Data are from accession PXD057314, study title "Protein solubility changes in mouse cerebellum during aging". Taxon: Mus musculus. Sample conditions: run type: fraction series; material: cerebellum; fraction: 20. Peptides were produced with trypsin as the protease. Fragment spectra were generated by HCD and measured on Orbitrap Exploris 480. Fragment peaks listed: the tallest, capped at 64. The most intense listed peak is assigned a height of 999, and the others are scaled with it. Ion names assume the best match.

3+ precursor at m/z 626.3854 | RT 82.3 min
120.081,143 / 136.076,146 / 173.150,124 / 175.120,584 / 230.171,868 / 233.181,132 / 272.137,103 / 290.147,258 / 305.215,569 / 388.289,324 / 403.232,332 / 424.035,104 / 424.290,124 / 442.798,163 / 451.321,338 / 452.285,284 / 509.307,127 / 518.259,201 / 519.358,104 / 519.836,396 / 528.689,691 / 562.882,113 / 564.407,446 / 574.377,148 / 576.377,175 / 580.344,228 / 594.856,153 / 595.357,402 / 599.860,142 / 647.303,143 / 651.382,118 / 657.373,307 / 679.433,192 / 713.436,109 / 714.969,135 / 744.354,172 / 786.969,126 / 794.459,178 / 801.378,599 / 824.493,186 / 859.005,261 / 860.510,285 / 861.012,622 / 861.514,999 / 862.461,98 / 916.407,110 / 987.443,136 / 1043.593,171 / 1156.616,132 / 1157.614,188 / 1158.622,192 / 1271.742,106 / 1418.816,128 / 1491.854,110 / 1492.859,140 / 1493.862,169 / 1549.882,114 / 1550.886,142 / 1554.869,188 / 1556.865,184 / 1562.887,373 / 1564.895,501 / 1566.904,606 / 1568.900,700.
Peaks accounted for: [(305.215, "whole tag"), (564.407, "y2+"), (451.321, "y1+"), (657.373, "b7++"), (452.285, "b1+"), (580.344, "b3+"), (679.433, "y3+"), (794.459, "y4+"), (120.081, "immonium F"), (599.860, "b6++"), (509.307, "b2+"), (424.290, "a1+"), (651.382, "b4+"), (713.436, "y8++")]
Assignment: [TMTpro]-FGAAK[TMTpro]DDLK[TMTpro] (confidence 99%)
Formula: C67[13C]21H144N14[15N]6O23
Theoretical neutral mass: 1876.1240 Da
Precursor mass error: +5.5 ppm
Backbone bonds with an ion: 8 of 8
Source protein: Activating transcription factor 7-interacting protein 1 (Atf7ip, Q7TT18)
Species: Mus musculus
Measured neutral mass: 1876.134 Da
Order not fixed by the main ion series: none